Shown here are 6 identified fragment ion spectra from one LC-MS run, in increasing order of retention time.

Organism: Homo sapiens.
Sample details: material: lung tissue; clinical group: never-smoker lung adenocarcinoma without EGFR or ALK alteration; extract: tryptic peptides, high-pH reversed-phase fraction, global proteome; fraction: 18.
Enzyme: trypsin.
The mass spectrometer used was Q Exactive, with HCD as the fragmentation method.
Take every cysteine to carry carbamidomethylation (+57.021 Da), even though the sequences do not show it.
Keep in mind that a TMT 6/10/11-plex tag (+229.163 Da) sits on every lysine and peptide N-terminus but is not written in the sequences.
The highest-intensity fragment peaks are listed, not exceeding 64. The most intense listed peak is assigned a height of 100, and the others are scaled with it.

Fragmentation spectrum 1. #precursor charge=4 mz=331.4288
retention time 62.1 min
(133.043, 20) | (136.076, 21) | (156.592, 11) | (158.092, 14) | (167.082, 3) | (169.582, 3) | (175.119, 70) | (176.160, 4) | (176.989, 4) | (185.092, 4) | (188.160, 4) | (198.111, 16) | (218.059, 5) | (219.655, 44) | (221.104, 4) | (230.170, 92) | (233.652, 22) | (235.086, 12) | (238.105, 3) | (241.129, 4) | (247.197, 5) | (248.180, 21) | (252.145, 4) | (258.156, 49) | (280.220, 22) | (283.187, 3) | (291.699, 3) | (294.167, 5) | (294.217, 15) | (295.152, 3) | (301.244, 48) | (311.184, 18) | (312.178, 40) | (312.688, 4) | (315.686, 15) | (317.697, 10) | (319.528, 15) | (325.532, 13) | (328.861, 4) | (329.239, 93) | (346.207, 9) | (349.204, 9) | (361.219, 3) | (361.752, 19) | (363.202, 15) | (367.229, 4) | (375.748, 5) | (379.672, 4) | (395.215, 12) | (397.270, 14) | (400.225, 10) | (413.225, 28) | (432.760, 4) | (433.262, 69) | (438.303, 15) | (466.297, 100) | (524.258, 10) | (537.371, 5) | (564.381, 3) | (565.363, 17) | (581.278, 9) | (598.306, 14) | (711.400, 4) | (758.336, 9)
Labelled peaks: 175.119 [y1], 312.178 [y2], 156.592 [y2++], 413.225 [y3], 598.306 [y5], 758.336 [y6], 379.672 [y6++], 329.239 [b1], 466.297 [b2], 233.652 [b2++], 565.363 [b3], 283.187 [b3++], 363.202 [b4++], 158.092 [y1-NH3], 294.167 [y2-H2O], 295.152 [y2-NH3], 395.215 [y3-H2O], 198.111 [y3-H2O++], 524.258 [y4-NH3], 581.278 [y5-NH3], 301.244 [a1], 438.303 [a2], 537.371 [a3], 218.059 [int. CG], 133.043 [imm C(cam)], 230.170 [tag ion]
Candidates, best first:
- VHVCGQTHR, probability 0.99
Explained intensity: 59%

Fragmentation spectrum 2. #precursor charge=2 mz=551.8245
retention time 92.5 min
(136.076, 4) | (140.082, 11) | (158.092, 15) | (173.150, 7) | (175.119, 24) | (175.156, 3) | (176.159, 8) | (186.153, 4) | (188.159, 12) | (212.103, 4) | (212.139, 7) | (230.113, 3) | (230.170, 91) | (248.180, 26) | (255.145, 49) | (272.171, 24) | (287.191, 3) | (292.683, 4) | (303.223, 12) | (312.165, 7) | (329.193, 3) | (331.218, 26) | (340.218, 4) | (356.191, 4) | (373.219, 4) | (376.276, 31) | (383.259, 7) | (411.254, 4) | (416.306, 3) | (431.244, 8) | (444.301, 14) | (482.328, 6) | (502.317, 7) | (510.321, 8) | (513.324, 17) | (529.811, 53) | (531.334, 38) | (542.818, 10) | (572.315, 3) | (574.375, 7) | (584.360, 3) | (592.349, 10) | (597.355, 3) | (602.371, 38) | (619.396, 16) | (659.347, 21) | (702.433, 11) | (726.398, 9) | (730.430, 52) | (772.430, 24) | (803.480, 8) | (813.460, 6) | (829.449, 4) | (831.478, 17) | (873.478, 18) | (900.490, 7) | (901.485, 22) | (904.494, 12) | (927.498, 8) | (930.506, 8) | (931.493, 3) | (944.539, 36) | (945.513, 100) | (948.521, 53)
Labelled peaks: 175.119 [y1], 272.171 [y2], 373.219 [y3], 572.315 [y5], 659.347 [y6], 772.430 [y7], 331.218 [b1], 444.301 [b2], 531.334 [b3], 602.371 [b4], 730.430 [b5], 831.478 [b6], 158.092 [y1-NH3], 255.145 [y2-NH3], 356.191 [y3-NH3], 513.324 [b3-H2O], 584.360 [b4-H2O], 813.460 [b6-H2O], 303.223 [a1], 416.306 [a2], 574.375 [a4], 702.433 [a5], 803.480 [a6], 542.818 [precursor-H2O++], 230.170 [tag ion]
Candidates, best first:
- TLSAQTPR, probability 0.99
Explained intensity: 49%

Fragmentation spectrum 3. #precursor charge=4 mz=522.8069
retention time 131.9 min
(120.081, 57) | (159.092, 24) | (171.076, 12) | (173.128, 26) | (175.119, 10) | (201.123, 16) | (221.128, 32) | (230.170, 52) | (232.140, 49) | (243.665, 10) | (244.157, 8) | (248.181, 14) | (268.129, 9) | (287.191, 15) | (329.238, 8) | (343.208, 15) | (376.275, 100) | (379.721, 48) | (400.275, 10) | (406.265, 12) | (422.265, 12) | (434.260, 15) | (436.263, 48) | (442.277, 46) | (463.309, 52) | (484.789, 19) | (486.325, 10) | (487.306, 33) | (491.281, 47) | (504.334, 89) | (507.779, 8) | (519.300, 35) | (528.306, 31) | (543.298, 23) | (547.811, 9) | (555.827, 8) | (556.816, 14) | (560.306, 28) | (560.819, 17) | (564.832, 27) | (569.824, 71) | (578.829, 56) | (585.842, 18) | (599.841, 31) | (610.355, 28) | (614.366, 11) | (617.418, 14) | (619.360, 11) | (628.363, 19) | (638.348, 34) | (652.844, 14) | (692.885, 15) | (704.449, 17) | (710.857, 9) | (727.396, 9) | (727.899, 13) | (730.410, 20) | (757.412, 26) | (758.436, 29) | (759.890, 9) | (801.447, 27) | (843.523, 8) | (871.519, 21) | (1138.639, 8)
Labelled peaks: 376.275 [y1], 504.334 [y2], 617.418 [y3], 704.449 [y4], 560.819 [y8++], 730.410 [y11++], 758.436 [b5], 379.721 [b5++], 871.519 [b6], 436.263 [b6++], 484.789 [b7++], 528.306 [b8++], 578.829 [b9++], 628.363 [b10++], 692.885 [b11++], 486.325 [y2-H2O], 487.306 [y2-NH3], 244.157 [y2-NH3++], 519.300 [b8-H2O++], 1138.639 [b9-H2O], 569.824 [b9-H2O++], 619.360 [b10-H2O++], 727.396 [b12-H2O++], 843.523 [a6], 173.128 [int. TV-CO], 201.123 [int. TV], 230.170 [tag ion], 727.899 [b12-H2O++ 13C]
Candidates, best first:
- RSVGELPSTVESLQK, probability 0.99
Explained intensity: 52%

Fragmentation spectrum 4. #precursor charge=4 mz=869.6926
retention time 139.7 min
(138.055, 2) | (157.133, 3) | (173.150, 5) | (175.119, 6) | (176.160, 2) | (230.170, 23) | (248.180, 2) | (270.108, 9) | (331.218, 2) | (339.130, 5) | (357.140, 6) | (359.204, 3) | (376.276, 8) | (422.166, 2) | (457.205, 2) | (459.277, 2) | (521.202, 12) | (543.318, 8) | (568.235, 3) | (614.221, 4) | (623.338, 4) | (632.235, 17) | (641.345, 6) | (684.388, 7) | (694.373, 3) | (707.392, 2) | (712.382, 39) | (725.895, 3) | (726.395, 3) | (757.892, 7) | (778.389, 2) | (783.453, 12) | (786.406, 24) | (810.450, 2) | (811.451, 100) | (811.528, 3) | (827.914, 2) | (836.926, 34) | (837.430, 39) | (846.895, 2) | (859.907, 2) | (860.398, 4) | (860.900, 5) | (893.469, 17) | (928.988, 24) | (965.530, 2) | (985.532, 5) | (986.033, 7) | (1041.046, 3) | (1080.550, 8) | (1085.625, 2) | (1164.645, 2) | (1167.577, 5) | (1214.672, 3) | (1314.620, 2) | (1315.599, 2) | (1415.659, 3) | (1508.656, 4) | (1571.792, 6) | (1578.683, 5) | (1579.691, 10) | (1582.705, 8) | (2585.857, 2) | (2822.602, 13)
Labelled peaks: 376.276 [y1], 1085.625 [y7], 543.318 [y7++], 1214.672 [y8], 757.892 [y11++], 1571.792 [y12], 786.406 [y12++], 836.926 [y13++], 893.469 [y14++], 928.988 [y15++], 985.532 [y16++], 827.914 [y13-H2O++], 1041.046 [y17-NH3++], 641.345 [b5-CH4SO], 712.382 [b6-CH4SO], 811.451 [b7-CH4SO], 965.530 [b9-CH4SO], 1080.550 [b10-CH4SO], 1167.577 [b11-CH4SO], 1314.620 [b12-CH4SO], 270.108 [int. PGD], 357.140 [int. PGDS], 359.204 [int. TTR], 632.235 [int. PGDSM[Oxidation]Q], 230.170 [tag ion], 837.430 [y13++ 13C], 986.033 [y16++ 13C]
Candidates, best first:
- M[Oxidation]GPSSAVPGDSM[Oxidation]QLAITGGNEEGFFTTRK, probability 0.90
Explained intensity: 72%

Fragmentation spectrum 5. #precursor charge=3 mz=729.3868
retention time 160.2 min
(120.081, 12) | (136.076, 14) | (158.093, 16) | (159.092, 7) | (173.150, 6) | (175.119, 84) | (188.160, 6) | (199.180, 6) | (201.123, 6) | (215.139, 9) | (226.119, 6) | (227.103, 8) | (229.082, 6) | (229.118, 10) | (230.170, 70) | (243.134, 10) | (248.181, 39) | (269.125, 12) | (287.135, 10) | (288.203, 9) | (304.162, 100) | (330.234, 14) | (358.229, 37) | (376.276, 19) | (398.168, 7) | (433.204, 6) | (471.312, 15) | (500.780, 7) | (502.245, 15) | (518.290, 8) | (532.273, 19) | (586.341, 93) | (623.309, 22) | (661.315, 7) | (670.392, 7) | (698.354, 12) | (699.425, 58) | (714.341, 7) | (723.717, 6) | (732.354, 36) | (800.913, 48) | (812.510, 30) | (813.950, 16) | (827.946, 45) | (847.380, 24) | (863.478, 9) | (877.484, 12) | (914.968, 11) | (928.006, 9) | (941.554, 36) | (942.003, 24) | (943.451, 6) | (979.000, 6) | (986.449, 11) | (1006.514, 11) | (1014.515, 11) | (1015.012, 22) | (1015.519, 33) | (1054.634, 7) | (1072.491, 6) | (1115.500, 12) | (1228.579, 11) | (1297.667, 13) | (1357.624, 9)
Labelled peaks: 175.119 [y1], 304.162 [y2], 433.204 [y3], 532.273 [y4], 661.315 [y5], 732.354 [y6], 847.380 [y7], 502.245 [y8++], 623.309 [y10++], 800.913 [y13++], 914.968 [y15++], 358.229 [b1], 471.312 [b2], 586.341 [b3], 699.425 [b4], 812.510 [b5], 941.554 [b6], 1054.634 [b7], 670.392 [b9++], 827.946 [b12++], 877.484 [b13++], 942.003 [b14++], 158.093 [y1-NH3], 287.135 [y2-NH3], 714.341 [y6-H2O], 986.449 [y8-NH3], 1115.500 [y9-NH3], 1228.579 [y10-NH3], 1357.624 [y11-NH3], 330.234 [a1], 723.717 [precursor-NH3+++], 201.123 [int. LD-CO], 215.139 [int. LE-CO], 229.118 [int. LD], 243.134 [int. LE], 230.170 [tag ion]
Candidates, best first:
- QLDLLELERDAEVEER, probability 0.99
Explained intensity: 74%

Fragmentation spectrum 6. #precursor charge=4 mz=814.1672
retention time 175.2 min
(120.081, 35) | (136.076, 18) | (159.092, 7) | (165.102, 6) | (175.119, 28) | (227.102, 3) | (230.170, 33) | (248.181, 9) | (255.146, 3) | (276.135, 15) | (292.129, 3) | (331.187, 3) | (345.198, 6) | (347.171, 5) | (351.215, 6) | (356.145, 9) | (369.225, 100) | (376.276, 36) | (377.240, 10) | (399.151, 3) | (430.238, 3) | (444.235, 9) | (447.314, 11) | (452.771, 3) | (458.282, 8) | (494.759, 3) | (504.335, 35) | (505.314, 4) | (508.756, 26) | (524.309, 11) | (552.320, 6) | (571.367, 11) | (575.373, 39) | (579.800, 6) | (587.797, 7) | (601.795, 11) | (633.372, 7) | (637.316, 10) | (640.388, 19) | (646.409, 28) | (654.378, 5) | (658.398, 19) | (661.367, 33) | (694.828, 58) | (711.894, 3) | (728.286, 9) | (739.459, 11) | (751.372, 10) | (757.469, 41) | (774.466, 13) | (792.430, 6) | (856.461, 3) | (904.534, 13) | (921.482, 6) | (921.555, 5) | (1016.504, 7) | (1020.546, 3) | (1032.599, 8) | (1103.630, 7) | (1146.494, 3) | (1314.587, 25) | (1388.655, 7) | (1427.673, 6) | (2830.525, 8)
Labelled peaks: 175.119 [y1], 369.225 [y3], 345.198 [b1], 458.282 [b2], 571.367 [b3], 658.398 [b4], 757.469 [b5], 904.534 [b6], 1032.599 [b7], 1103.630 [b8], 255.146 [y2-NH3], 351.215 [y3-H2O], 1020.546 [y10-CH4SO], 640.388 [b4-H2O], 739.459 [b5-H2O], 347.171 [int. FQA], 399.151 [int. PADD], 120.081 [imm F], 136.076 [imm Y], 230.170 [tag ion]
Candidates, best first:
- DLLSVFQAYQLPADDYTSLM[Oxidation]PVGDPPR, probability 0.90
Explained intensity: 42%